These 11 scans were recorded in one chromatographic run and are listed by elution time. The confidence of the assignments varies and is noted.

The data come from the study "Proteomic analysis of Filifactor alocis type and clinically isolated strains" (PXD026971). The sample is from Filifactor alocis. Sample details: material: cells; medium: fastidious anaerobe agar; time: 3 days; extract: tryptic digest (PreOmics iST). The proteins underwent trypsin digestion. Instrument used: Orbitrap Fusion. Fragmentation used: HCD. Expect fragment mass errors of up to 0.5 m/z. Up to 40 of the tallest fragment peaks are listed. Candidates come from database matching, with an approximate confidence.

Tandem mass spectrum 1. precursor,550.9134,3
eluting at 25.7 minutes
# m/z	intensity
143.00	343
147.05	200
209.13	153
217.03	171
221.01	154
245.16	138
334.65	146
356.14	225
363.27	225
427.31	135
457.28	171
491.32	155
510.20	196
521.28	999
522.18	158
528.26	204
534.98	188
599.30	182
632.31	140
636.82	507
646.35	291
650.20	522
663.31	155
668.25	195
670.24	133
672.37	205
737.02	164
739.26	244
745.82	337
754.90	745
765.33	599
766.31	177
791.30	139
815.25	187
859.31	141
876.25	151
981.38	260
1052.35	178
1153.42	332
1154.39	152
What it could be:
1) AAFAHTASEN[Deamidated]EGTTDK (99%)
Theoretical neutral mass: 1649.7169 Da; Observed mass: 1649.718 Da
What each peak is:
147.05	y1
363.27	y3
521.28	y5
650.20	y6
765.33	y7
981.38	y9
491.32	y9++
1052.35	y10
1153.42	y11
754.90	y14++
143.00	b2
599.30	b6
670.24	b7
245.16	y2-NH3
632.31	y6-H2O
672.37	y13-H2O++
745.82	y14-H2O++
739.26	b8-H2O
522.18	y5 isotope
766.31	y7 isotope
1154.39	y11 isotope

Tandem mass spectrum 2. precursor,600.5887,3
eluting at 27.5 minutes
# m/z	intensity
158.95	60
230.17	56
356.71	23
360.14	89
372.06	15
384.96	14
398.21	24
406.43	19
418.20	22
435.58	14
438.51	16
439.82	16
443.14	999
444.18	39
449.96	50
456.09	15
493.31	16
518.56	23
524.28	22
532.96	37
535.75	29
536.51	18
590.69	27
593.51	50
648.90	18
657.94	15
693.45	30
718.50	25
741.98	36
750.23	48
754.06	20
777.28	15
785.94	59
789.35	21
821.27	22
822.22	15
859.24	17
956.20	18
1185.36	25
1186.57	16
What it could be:
1) SAAANAEN[Deamidated]NFEM[Oxidation]DRDK (75%)
2) SAAANAENN[Deamidated]FEM[Oxidation]DRDK (20%)
Too few site-determining ions to place the modification firmly.
Observed mass: 1798.744 Da
What each peak is for the leading candidate:
418.20	y3
532.96	y4
535.75	y8++
1185.36	y9
593.51	y9++
693.45	y11++
750.23	y12++
785.94	y13++
524.28	y13+++
821.27	y14++
158.95	b2
230.17	b3
356.71	b8-H2O++

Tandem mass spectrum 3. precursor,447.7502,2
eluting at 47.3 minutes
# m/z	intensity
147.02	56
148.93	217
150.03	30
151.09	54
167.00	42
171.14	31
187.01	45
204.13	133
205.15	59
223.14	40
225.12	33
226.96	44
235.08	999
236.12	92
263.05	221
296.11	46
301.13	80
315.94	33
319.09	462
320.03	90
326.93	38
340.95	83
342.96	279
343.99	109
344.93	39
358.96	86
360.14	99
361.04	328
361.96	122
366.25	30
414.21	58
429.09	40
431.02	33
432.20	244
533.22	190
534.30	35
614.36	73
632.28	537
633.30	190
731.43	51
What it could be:
1) YVVTIN[Deamidated]GK (95%)
Theoretical neutral mass: 893.4858 Da; Observed mass: 893.486 Da
What each peak is:
147.02	y1
204.13	y2
319.09	y3
432.20	y4
533.22	y5
632.28	y6
366.25	y7++
263.05	b2
187.01	y2-NH3
301.13	y3-H2O
414.21	y4-H2O
614.36	y6-H2O
235.08	a2
534.30	y5 isotope
633.30	y6 isotope

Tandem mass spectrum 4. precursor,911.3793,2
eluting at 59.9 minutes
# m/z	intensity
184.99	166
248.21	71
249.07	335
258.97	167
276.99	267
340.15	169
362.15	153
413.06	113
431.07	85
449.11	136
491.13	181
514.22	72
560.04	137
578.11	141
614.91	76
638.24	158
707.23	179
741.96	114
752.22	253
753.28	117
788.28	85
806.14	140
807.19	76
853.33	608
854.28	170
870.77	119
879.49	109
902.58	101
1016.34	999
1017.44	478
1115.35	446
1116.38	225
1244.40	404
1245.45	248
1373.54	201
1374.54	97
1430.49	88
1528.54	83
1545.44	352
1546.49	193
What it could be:
1) M[Oxidation]EN[Deamidated]GEEVYTNFENTK (98%)
Theoretical neutral mass: 1820.7411 Da; Observed mass: 1820.744 Da
What each peak is:
248.21	y2
362.15	y3
491.13	y4
638.24	y5
752.22	y6
853.33	y7
1016.34	y8
1115.35	y9
1244.40	y10
1373.54	y11
1430.49	y12
1545.44	y13
276.99	b2
449.11	b4
578.11	b5
806.14	b7
1528.54	y13-NH3
258.97	b2-H2O
431.07	b4-H2O
560.04	b5-H2O
788.28	b7-H2O
249.07	a2
902.58	p-H2O++
753.28	y6 isotope
807.19	b7 isotope
854.28	y7 isotope
1017.44	y8 isotope
1116.38	y9 isotope
1245.45	y10 isotope
1374.54	y11 isotope
1546.49	y13 isotope

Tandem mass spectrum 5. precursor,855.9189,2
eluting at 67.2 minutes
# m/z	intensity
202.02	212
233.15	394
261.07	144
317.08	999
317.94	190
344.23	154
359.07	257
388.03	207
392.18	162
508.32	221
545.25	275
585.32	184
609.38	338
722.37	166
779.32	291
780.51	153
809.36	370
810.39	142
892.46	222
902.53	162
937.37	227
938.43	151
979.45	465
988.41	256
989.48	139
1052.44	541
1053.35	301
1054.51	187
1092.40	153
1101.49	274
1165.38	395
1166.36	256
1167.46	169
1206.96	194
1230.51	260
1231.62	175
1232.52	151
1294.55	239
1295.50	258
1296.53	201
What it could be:
1) SNDVELDQSITTM[Oxidation]LK as its M+1 isotope (99%)
Theoretical neutral mass: 1708.8189 Da; Observed mass: 1709.823 Da (M+1 peak)
What each peak is:
508.32	y4
609.38	y5
722.37	y6
809.36	y7
937.37	y8
1052.44	y9
1165.38	y10
1294.55	y11
202.02	b2
317.08	b3
545.25	b5
988.41	b9
1101.49	b10
388.03	a4
810.39	y7 isotope
938.43	y8 isotope
989.48	b9 isotope
1053.35	y9 isotope
1166.36	y10 isotope

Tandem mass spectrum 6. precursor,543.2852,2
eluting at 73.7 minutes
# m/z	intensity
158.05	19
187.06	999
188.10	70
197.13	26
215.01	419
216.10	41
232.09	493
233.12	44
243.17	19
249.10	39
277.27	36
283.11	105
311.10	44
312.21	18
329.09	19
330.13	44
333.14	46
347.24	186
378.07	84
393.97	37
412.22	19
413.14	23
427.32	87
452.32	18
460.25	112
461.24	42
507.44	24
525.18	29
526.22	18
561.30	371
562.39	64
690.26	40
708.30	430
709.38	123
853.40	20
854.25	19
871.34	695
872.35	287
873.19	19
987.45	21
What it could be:
1) TLYFTIN[Deamidated]GR (90%)
Theoretical neutral mass: 1084.5553 Da; Observed mass: 1084.556 Da
What each peak is:
232.09	y2
347.24	y3
460.25	y4
561.30	y5
708.30	y6
871.34	y7
215.01	b2
378.07	b3
525.18	b4
329.09	y3-H2O
330.13	y3-NH3
690.26	y6-H2O
853.40	y7-H2O
427.32	y7-H2O++
197.13	b2-H2O
187.06	a2
461.24	y4 isotope
562.39	y5 isotope
709.38	y6 isotope
872.35	y7 isotope

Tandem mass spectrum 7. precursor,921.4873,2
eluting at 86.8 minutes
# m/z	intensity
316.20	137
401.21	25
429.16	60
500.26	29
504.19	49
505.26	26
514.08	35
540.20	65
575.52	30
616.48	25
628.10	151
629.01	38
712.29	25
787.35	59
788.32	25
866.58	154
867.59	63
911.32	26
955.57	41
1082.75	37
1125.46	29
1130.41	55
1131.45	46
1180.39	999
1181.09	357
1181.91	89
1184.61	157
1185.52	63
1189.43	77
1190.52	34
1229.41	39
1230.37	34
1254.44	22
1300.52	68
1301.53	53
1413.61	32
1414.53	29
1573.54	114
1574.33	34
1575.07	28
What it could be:
1) SDLIIAVNNDPN[Deamidated]APIFK (75%)
2) SDLIIAVNN[Deamidated]DPNAPIFK (5%)
Too few site-determining ions to place the modification firmly.
Observed mass: 1840.960 Da
What each peak is for the leading candidate:
504.19	y4
787.35	y7
1130.41	y10
1229.41	y11
1300.52	y12
1413.61	y13
316.20	b3
429.16	b4
712.29	b7
401.21	a4
788.32	y7 isotope
1131.45	y10 isotope
1230.37	y11 isotope
1301.53	y12 isotope
1414.53	y13 isotope

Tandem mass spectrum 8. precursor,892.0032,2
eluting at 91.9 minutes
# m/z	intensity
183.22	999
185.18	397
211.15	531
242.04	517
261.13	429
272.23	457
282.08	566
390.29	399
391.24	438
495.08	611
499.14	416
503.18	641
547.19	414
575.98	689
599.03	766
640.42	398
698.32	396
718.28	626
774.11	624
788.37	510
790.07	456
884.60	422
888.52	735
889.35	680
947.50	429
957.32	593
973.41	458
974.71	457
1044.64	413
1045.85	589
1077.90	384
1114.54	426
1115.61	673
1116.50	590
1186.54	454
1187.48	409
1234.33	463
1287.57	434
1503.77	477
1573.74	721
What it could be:
1) PIATNTAAAALTAIIENK (90%)
Theoretical neutral mass: 1781.9887 Da; Observed mass: 1781.992 Da; Termini: one end was not made by the enzyme
What each peak is:
261.13	y2
390.29	y3
503.18	y4
788.37	y7
1114.54	y11
211.15	b2
282.08	b3
183.22	a2

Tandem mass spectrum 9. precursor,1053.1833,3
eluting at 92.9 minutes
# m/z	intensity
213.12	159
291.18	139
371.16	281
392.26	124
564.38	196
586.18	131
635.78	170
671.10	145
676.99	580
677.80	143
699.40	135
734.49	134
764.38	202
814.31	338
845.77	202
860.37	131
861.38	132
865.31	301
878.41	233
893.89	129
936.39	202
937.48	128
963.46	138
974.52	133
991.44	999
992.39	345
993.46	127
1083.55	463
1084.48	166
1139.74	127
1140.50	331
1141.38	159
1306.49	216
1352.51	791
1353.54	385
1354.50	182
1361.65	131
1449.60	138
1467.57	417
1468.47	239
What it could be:
1) KEGEVATYLPC[Carbamidomethyl]LSQIDPDGFATSIATTSGK as its M+1 isotope (65%)
2) KEGEVATYLPC[Carbamidomethyl]LSQ[Deamidated]IDPDGFATSIATTSGK (20%)
Deamidation and a 13C precursor both add about 1 Da.
Observed mass: 3156.528 Da (M+1 peak)
What each peak is for the leading candidate:
291.18	y3
392.26	y4
564.38	y6
764.38	y8
865.31	y9
936.39	y10
1140.50	y12
1352.51	y14
1467.57	y15
734.49	y15++
1139.74	y22++
878.41	b8
991.44	b9
1361.65	b12
860.37	b8-H2O
861.38	b8-NH3
974.52	b9-NH3
893.89	b16-H2O++
586.18	a6
963.46	a9
676.99	y14++ or y7
845.77	b15++ or y17-H2O++
1083.55	y11 or y21++
937.48	y10 isotope
992.39	b9 isotope
1141.38	y12 isotope
1353.54	y14 isotope
1468.47	y15 isotope

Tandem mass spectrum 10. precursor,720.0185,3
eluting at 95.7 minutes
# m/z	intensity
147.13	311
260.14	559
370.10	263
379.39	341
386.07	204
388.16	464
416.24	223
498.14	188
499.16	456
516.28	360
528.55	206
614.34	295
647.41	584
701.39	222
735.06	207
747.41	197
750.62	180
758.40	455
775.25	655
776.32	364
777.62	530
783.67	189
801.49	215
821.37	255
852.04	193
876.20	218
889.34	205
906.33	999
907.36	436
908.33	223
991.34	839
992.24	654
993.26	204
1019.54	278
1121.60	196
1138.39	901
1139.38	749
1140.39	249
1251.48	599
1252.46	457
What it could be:
1) KQELDFDDFLMQMQQIK as its M+1 isotope (99%)
Theoretical neutral mass: 2156.0282 Da; Observed mass: 2157.034 Da (M+1 peak)
What each peak is:
147.13	y1
260.14	y2
388.16	y3
516.28	y4
647.41	y5
775.25	y6
906.33	y7
1019.54	y8
386.07	b3
499.16	b4
614.34	b5
991.34	b8
1138.39	b9
1251.48	b10
821.37	b13++
370.10	y3-H2O
498.14	y4-H2O
889.34	y7-NH3
876.20	b7 or b14-H2O++
776.32	y6 isotope
907.36	y7 isotope
992.24	b8 isotope
1139.38	b9 isotope
1252.46	b10 isotope

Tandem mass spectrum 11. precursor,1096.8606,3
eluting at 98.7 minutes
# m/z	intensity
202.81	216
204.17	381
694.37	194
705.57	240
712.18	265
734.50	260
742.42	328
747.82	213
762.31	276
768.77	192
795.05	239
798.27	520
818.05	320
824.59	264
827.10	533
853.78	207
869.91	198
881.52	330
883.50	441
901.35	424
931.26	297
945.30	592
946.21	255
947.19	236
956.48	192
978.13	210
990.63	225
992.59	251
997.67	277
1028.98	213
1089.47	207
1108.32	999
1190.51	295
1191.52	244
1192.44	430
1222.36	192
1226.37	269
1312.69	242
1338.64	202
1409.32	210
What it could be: unassigned
Observed mass: 3287.560 Da